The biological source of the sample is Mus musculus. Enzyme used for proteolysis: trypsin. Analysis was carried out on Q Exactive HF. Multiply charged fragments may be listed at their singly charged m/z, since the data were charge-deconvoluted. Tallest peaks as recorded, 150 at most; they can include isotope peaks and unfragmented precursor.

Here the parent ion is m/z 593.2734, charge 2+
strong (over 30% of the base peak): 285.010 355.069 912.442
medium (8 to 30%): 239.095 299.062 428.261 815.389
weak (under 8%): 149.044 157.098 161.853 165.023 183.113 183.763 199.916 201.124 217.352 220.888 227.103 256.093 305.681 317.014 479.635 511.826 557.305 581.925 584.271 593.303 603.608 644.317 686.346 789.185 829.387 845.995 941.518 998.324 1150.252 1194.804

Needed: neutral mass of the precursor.
1184.532 Da, obtained as 2 × (m/z − 1.00728).

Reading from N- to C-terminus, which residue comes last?
R (arginine).

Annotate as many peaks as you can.
428.261 (y4), 557.305 (y5 +E), 686.346 (y6 +E), 815.389 (y7 +E), 912.442 (y8 +P), 256.093 (b3-H2O), 584.271 (prec-H2O 2+), 227.103 (int. EP)

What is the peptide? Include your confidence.
GSEPEEEGPVR - 99%

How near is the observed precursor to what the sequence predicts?
Expected m/z 593.2727; deviation +1.1 ppm.

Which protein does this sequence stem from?
Phosphatidylinositol 5-phosphate 4-kinase type-2 gamma (Pip4k2c, Q91XU3), residues 293 to 303.

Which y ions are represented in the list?
y4, y5, y6, y7 and y8.